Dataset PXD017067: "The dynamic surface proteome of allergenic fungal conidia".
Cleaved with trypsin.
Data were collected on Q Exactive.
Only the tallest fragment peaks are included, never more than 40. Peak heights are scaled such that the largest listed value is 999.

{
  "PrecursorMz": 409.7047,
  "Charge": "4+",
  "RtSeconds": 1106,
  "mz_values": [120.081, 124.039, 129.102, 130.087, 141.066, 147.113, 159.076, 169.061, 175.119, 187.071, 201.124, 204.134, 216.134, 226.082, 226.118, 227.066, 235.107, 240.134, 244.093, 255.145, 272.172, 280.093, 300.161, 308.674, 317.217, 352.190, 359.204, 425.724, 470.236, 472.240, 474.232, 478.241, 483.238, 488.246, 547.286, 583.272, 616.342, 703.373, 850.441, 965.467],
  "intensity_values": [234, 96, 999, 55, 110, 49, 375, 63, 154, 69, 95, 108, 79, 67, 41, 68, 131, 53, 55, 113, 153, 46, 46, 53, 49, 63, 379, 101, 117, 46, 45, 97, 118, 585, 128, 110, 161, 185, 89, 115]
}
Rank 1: DAQDLKDFSKESPR, near certain, 99%
PTMs: none
Precursor error: -0.2 ppm
Intensity explained: 64%
Backbone bonds with an ion: 10 of 13
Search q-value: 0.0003
Residues whose order the peaks leave open: D1-A2, Q3-L5
Peaks accounted for:
mz,ion
488.246,y4
359.204,y3
159.076,a2
120.081,imm. F
703.373,y6
616.342,y5
175.119,y1
272.172,y2
235.107,internal FS
547.286,y9^2
483.238,y8^2
470.236,y4-18
965.467,y8
255.145,y2-17
425.724,y7^2
850.441,y7
216.134,internal SK
187.071,b2
169.061,b2-18
352.190,y6^2
244.093,internal QD
308.674,y5^2
472.240,internal DLKD
300.161,y5-17^2
474.232,y8-18^2